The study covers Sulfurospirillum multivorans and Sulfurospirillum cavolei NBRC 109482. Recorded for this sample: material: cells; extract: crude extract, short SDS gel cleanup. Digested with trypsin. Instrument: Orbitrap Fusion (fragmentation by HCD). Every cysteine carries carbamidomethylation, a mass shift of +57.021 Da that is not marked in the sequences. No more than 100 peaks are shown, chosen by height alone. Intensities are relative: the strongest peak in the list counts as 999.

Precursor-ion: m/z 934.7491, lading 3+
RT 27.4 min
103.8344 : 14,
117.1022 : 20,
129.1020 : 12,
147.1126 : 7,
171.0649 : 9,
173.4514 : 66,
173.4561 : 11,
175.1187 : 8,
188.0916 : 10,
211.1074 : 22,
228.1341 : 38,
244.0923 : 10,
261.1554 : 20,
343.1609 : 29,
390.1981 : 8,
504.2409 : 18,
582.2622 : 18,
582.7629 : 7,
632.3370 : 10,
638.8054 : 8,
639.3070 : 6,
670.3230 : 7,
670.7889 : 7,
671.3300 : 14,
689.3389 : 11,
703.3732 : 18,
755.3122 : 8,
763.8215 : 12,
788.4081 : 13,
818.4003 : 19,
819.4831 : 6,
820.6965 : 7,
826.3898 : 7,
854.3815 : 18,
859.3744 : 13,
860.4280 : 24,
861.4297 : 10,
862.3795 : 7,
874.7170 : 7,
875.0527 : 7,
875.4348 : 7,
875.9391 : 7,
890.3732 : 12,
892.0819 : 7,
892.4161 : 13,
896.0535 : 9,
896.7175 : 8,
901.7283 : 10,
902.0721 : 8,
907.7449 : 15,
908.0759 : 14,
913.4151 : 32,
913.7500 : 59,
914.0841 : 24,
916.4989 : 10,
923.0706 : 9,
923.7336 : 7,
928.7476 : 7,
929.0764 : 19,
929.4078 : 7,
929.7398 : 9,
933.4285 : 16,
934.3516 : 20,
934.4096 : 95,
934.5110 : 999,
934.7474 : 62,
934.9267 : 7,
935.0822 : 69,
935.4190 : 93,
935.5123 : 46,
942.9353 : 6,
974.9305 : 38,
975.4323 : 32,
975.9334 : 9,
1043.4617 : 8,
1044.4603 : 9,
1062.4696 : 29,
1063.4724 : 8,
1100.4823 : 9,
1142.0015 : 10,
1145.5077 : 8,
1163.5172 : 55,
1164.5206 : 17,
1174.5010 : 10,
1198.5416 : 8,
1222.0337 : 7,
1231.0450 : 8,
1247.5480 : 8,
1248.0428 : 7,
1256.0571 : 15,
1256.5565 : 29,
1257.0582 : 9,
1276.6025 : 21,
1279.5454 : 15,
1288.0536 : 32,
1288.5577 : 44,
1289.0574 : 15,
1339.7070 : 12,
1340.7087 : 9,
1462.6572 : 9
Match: VQDLM(+15.99)NHPQNM(+15.99)GELTEDDAKNEGGK - 0.99
Theoretical neutral mass: 2801.2232 Da | Backbone bonds with an ion: 18 of 24 | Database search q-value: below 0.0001 | Protein: Nitrogen fixation protein NifU (SMUL_2994, A0AA86E0P9) | Neutral mass: 2801.225 Da | Order taken from the database: L4-M5, P8-Q9, N10-M11, G12-E13, E16-D17
Identified fragments:
- 147.1126: y1 +K
- 261.1554: y3 +GG
- 390.1981: y4 +E
- 504.2409: y5 +N
- 632.3370: y6 +K
- 703.3732: y7 +A
- 818.4003: y8 +D
- 1062.4696: y10 +ED
- 1163.5172: y11 +T
- 582.2622: y11(2+)
- 1276.6025: y12 +L
- 638.8054: y12(2+)
- 1462.6572: y14 +GE
- 862.3795: y16(2+) +NM(+15.99)
- 974.9305: y18(2+) +PQ
- 1043.4617: y19(2+) +H
- 1100.4823: y20(2+) +N
- 820.6965: y22(3+) +LM(+15.99)
- 1288.0536: y23(2+) +D
- 901.7283: y24(3+) +Q
- 228.1341: b2 +VQ
- 343.1609: b3 +D
- 854.3815: b7
- 670.7889: b11(2+)
- 763.8215: b13(2+) +GE
- 129.1020: y1-H2O
- 1044.4603: y10-H2O
- 1145.5077: y11-H2O
- 942.9353: y18-CH4SO(2+)
- 1222.0337: y22-NH3(2+)
- 1256.0571: y23-CH4SO(2+)
- 1279.5454: y23-NH3(2+)
- 211.1074: b2-NH3
- 755.3122: b13-NH3(2+)
- 826.3898: a7
- 913.4151: precursor-CH4SO(3+)
- 928.7476: precursor-H2O(3+)
- 929.0764: precursor-NH3(3+)
- 934.7474: precursor(3+)
- 244.0923: QD internal
- 582.7629: y11(2+) M+1
- 639.3070: y12(2+) M+1
- 913.7500: precursor-CH4SO(3+) M+1
- 914.0841: precursor-CH4SO(3+) M+2
- 929.4078: precursor-NH3(3+) M+1
- 929.7398: precursor-NH3(3+) M+2
- 935.0822: precursor(3+) M+1
- 935.4190: precursor(3+) M+2
- 975.4323: y18(2+) M+1
- 975.9334: y18(2+) M+2
- 1063.4724: y10 M+1
- 1164.5206: y11 M+1
- 1256.5565: y23-CH4SO(2+) M+1
- 1257.0582: y23-CH4SO(2+) M+2
- 1288.5577: y23(2+) M+1
- 1289.0574: y23(2+) M+2